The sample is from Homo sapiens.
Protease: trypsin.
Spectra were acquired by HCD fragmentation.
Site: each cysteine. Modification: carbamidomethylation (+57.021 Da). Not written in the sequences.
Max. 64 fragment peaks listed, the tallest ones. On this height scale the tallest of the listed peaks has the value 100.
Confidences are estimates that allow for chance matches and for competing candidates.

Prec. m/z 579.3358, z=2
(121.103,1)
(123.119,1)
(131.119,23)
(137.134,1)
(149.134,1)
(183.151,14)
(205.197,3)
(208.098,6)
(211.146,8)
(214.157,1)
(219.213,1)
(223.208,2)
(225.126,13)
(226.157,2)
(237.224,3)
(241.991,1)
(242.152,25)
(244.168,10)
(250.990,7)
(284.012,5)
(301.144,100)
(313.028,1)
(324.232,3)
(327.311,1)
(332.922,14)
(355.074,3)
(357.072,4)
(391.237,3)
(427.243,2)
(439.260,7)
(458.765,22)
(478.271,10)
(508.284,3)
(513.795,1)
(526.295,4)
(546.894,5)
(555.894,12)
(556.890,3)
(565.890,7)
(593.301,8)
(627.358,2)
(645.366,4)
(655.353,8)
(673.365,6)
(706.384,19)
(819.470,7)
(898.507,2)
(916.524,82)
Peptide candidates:
- LQPILDSFPK [firm, 99%]
Modifications: none
Monoisotopic mass: 1156.6492 Da
Source protein: Autoimmune regulator (AIRE, O43918)
Protein positions: 93-102
Taxon: Homo sapiens
Order not fixed by the main ion series: L1-Q2, P9-K10
Peak annotations: 916.524 (y8), 242.152 (b2), 458.765 (y8++), 706.384 (y6), 183.151 (PI-CO internal), 225.126 (b2-NH3), 478.271 (y4), 244.168 (y2), 593.301 (y5), 211.146 (PI internal), 439.260 (PILD internal), 819.470 (y7), 673.365 (PILDSF internal), 526.295 (PILDS internal), 391.237 (y3), 324.232 (PIL internal), 898.507 (y8-H2O), 226.157 (y2-H2O), 214.157 (a2), 513.795 (y9-H2O++)